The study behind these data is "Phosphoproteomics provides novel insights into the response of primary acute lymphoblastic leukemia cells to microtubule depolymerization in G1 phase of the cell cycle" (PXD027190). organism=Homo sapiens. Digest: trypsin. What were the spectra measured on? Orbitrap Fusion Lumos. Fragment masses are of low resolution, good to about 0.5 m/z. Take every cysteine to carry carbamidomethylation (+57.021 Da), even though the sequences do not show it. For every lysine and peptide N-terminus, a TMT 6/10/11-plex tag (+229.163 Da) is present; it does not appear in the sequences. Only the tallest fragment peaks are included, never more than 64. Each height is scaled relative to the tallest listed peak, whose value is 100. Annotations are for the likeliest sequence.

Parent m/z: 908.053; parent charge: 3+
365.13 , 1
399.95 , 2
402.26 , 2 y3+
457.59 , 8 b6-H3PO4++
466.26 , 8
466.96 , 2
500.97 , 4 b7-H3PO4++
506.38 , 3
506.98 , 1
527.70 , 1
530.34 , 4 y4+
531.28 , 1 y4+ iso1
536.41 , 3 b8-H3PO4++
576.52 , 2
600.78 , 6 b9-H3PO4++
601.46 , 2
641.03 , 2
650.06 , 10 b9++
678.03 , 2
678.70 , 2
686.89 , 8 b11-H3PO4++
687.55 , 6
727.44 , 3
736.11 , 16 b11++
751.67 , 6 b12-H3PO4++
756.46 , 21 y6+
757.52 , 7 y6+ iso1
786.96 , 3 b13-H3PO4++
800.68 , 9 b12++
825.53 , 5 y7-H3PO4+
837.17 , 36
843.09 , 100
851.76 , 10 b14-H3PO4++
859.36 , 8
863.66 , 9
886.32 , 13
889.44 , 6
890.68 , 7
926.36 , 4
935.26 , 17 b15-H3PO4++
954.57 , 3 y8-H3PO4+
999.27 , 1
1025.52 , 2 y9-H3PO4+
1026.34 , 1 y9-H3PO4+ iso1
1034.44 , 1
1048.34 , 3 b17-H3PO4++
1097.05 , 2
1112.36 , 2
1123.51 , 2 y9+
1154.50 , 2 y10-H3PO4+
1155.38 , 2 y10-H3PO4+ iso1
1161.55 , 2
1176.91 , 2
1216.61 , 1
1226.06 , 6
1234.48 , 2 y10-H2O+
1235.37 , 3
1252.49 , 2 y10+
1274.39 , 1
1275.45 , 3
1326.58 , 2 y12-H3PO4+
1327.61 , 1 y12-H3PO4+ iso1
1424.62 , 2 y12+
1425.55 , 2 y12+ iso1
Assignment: T(ph)LRESDSAEGDEAES(ph)PEQQVR (0.45) / TLRES(ph)DSAEGDEAES(ph)PEQQVR (0.30) / TLRESDS(ph)AEGDEAES(ph)PEQQVR (0.20)
The doubt is over which residue is modified.
Protein: DENN domain-containing protein 1A (DENND1A, Q8TEH3)
Position in protein: 532-552
Taxon: Homo sapiens
Measured neutral mass: 2721.137 Da